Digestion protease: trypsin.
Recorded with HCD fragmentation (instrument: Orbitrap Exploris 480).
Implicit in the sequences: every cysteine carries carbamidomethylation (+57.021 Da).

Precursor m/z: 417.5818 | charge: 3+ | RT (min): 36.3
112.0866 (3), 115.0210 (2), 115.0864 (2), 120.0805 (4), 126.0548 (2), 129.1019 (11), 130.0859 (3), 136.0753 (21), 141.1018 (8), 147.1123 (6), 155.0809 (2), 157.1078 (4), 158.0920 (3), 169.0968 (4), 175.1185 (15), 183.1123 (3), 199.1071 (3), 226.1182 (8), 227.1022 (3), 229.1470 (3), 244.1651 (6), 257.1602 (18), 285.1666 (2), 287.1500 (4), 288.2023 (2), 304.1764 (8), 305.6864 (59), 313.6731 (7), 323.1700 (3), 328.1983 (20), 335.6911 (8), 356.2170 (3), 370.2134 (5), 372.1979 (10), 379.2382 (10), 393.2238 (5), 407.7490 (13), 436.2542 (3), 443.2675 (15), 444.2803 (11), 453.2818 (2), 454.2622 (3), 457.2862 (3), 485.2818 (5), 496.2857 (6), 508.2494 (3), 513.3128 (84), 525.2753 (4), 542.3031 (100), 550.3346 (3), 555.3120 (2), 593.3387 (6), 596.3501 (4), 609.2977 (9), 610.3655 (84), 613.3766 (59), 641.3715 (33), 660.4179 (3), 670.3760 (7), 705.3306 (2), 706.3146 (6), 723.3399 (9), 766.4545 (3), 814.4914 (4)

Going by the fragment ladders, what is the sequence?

Precursor m/z = 417.5818, charge = 3+, neutral mass = 1249.724 Da.

In the y series, reading runs from the C-terminus and begins at water plus a proton (19.018):
y1 175.1185: +156.1007 = R
y2 288.2023: +113.0838 = L/I
y4 513.3128: +225.1105 = a gap that could be P + Q
y5 610.3655: +97.0527 = P
y ion 766.4545: +156.0890 = a gap that could be R, or G + V
What is left from the last y ion to MH+: 484.28 = unidentified residues

b-ion ladder, read starting at the N-terminus, from a single proton (1.007):
b2 285.1666: +284.1593 = a gap that could be Q + R
b3 372.1979: +87.0313 = S
b4 485.2818: +113.0839 = L/I
b5 542.3031: +57.0213 = G
b6 641.3715: +99.0684 = V

Reading, N- to C-terminus: <284.1593>SLGVP<225.1105>LR (unresolved stretches are given as masses). Mass does not tell L from I, so L stands for either.

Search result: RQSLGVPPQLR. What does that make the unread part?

RQ accounts for the 284.1593 gap (calc. 284.160).
PQ accounts for the 225.1105 gap (calc. 225.111).
The whole peptide comes to 1249.726 Da, against 1249.724 measured.

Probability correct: 0.99
Fragment annotation:
| m/z | ion |
|---|---|
| 175.1185 | y1+ |
| 288.2023 | y2+ |
| 513.3128 | y4+ |
| 257.1602 | y4++ |
| 610.3655 | y5+ |
| 305.6864 | y5++ |
| 766.4545 | y7+ |
| 285.1666 | b2+ |
| 372.1979 | b3+ |
| 485.2818 | b4+ |
| 542.3031 | b5+ |
| 641.3715 | b6+ |
| 157.1078 | y1-H2O+ |
| 158.0920 | y1-NH3+ |
| 496.2857 | y4-NH3+ |
| 593.3387 | y5-NH3+ |
| 525.2753 | b5-NH3+ |
| 457.2862 | a4+ |
| 613.3766 | a6+ |
| 226.1182 | int PQ |
| 323.1700 | int PPQ |
| 436.2542 | int PPQL |
| 112.0866 | imm. R-NH3 |